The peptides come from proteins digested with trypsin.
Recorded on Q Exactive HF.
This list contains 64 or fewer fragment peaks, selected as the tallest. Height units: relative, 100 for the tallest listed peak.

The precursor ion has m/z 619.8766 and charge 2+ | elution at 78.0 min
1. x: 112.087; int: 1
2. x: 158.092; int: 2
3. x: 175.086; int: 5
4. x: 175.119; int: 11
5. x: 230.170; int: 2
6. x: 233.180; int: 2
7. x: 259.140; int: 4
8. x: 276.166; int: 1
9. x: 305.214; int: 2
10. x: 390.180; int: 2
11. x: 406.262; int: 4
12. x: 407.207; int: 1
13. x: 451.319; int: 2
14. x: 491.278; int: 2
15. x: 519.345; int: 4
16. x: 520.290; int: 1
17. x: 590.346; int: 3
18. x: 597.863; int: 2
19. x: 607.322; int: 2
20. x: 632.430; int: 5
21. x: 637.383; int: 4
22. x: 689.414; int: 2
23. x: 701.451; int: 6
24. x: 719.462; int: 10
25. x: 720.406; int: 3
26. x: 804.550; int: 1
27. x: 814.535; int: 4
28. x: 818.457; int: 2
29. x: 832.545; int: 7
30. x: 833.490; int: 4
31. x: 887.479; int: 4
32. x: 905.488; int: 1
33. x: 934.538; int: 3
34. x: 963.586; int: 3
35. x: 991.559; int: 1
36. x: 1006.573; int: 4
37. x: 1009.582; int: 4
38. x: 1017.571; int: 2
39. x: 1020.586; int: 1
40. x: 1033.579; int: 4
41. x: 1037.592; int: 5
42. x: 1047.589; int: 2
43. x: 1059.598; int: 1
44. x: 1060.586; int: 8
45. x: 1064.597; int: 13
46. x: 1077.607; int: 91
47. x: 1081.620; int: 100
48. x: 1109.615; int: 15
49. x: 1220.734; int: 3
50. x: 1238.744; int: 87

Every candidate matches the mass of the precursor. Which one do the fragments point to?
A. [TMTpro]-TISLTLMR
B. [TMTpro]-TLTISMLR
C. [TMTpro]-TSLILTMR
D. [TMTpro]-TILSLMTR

(D)

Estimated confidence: secure
Annotation:
imm R-NH3 112.087
y1-NH3 158.092
y1 175.119
y2-NH3 259.140
y2 276.166
intact tag 305.214
y3-NH3 390.180
b1 406.262
y3 407.207
b2 519.345
y4 520.290
y5 607.322
b3 632.430
b4-H2O 701.451
b4 719.462
y6 720.406
a5 804.550
b5-H2O 814.535
b5 832.545
y7 833.490
b6 963.586
precursor 1238.744